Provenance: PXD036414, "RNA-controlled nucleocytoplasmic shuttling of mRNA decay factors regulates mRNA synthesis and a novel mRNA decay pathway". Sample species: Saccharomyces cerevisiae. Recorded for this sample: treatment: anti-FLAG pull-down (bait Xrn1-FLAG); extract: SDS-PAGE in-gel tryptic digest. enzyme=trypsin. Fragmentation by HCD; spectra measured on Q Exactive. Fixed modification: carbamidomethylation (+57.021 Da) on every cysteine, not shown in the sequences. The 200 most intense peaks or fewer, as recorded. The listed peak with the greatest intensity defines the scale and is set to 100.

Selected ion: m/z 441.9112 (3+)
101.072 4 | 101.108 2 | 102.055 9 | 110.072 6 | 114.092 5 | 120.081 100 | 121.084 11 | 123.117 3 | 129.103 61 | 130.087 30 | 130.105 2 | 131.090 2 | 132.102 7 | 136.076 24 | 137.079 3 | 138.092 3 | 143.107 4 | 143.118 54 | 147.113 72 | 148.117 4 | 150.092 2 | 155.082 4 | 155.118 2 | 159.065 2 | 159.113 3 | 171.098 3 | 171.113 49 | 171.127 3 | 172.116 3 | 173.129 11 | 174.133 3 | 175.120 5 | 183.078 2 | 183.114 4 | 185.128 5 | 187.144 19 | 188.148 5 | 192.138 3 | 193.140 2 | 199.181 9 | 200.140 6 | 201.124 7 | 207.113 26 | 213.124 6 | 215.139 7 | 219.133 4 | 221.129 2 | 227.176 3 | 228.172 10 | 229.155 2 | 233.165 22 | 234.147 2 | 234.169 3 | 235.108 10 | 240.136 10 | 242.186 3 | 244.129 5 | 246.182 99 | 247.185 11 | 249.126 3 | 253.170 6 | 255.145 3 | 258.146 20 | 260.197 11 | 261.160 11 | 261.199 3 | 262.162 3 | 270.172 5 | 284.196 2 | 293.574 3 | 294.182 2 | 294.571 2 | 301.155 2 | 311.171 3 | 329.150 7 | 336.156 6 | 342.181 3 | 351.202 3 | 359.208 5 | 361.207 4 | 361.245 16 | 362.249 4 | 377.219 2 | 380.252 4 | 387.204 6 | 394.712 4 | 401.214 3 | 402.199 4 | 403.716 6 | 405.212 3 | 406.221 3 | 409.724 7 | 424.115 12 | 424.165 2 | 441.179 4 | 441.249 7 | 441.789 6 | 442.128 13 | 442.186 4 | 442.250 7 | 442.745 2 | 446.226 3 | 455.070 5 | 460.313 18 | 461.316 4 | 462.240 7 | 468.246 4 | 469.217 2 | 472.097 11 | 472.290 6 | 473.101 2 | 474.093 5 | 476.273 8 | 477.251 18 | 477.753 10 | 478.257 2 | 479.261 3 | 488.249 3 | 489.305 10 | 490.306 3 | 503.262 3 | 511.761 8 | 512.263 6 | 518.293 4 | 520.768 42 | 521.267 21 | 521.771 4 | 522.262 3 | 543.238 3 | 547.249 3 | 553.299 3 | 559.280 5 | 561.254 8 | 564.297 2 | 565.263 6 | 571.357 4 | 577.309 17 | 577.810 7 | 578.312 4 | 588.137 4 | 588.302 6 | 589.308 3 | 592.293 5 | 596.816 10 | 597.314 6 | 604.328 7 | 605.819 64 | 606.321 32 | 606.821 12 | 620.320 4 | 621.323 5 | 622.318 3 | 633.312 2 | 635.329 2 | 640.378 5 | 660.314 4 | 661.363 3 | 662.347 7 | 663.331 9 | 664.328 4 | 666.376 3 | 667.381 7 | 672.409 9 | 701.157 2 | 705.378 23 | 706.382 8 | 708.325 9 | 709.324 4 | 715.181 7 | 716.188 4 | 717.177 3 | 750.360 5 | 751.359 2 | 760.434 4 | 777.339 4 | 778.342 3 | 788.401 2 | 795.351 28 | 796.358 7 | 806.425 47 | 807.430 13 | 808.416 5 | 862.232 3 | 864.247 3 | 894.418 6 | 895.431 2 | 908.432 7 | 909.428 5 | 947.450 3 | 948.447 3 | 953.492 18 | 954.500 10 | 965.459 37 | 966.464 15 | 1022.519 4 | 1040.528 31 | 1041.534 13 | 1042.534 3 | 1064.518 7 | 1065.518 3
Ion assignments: {"147.11": "y(1) +K", "246.18": "y(2) +V", "361.21": "y(3) +D", "489.31": "y(4) +K", "604.33": "y(5) +D", "705.38": "y(6) +T", "806.43": "y(7) +T", "403.72": "y(7)++", "953.49": "y(8) +F", "477.25": "y(8)++", "1040.53": "y(9) +S", "520.77": "y(9)++", "577.31": "y(10)++ +L", "605.82": "y(11)++ +G", "171.11": "b(2) +IG", "284.20": "b(3) +L", "518.29": "b(5) +SF", "129.10": "y(1)-H2O", "130.09": "y(1)-NH3", "228.17": "y(2)-H2O", "229.16": "y(2)-NH3", "394.71": "y(7)-H2O++", "468.25": "y(8)-H2O++", "1022.52": "y(9)-H2O", "511.76": "y(9)-H2O++", "596.82": "y(11)-H2O++", "143.12": "a(2)", "490.31": "a(5)", "173.13": "LS-CO internal", "183.11": "LS-H2O internal", "201.12": "LS internal", "207.11": "SF-CO internal", "221.13": "FT-CO internal", "235.11": "SF internal", "240.14": "GLS-H2O internal", "244.13": "DK internal", "249.13": "FT internal", "258.15": "GLS internal", "336.16": "SFT internal", "405.21": "GLSF internal", "446.23": "TTDK internal", "101.11": "imm(K)", "120.08": "imm(F)", "121.08": "imm(F) isotope", "130.11": "y(1)-H2O isotope", "131.09": "y(1)-NH3 isotope", "148.12": "y(1) isotope", "172.12": "b(2) isotope", "174.13": "LS-CO internal isotope", "247.19": "y(2) isotope", "477.75": "y(8)++ isotope", "478.26": "y(8)++ 2nd isotope", "512.26": "y(9)-H2O++ isotope", "521.27": "y(9)++ isotope", "521.77": "y(9)++ 2nd isotope", "577.81": "y(10)++ isotope", "578.31": "y(10)++ 2nd isotope", "597.31": "y(11)-H2O++ isotope", "606.32": "y(11)++ isotope", "606.82": "y(11)++ 2nd isotope", "706.38": "y(6) isotope", "807.43": "y(7) isotope", "954.50": "y(8) isotope", "1041.53": "y(9) isotope", "1042.53": "y(9) 2nd isotope"}
Peptide: IGLSFTTDKDVK [confident, 99%]
Calculated mass: 1322.7082 Da
Precursor mass error: +2.7 ppm
Explained intensity: 60%
Order taken from the database: none